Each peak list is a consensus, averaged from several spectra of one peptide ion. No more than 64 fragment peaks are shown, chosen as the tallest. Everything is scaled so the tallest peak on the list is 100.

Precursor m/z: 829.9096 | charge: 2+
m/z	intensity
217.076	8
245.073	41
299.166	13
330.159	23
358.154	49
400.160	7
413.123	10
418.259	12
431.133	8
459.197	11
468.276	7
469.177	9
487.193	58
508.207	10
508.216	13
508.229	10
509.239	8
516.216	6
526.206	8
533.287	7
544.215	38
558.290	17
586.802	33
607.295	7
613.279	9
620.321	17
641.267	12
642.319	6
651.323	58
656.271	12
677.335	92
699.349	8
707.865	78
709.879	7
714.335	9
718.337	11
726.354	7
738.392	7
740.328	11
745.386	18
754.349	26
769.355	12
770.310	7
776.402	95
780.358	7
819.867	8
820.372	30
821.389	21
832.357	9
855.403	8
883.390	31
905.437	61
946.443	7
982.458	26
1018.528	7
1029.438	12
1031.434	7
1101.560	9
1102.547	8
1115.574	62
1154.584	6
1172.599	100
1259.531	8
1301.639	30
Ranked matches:
1. DEIEGPLEVGSDGTLK, 0.99
Mods: none
Molecular formula: C70H115N17O29
Share of listed intensity explained: 78%
Cleavages seen: 11 of 15
Order not shown by the fragments: D1-E2, G13-K16
What each peak is:
ion	m/z
y12	1172.599
y8	776.402
y7	677.335
y14^2+	707.865
y11	1115.574
y9	905.437
b4	487.193
y13^2+	651.323
b3	358.154
b2	245.073
b5	544.215
y12^2+	586.802
b8	883.390
y13	1301.639
b7	754.349
b9	982.458
a3	330.159
prec-NH3^2+	821.389
y11^2+	558.290
y6	620.321
y4	418.259
b6	641.267
a4	459.197
a6	613.279
a8	855.403
a2	217.076
b5-H2O	526.206
y14-NH3^2+	699.349
y5	533.287
a7	726.354
y10	1018.528
y13-H2O^2+	642.319
a5	516.216
y12-H2O	1154.584

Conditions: Biological source: Zea mays. Ion dissociation was performed by CID.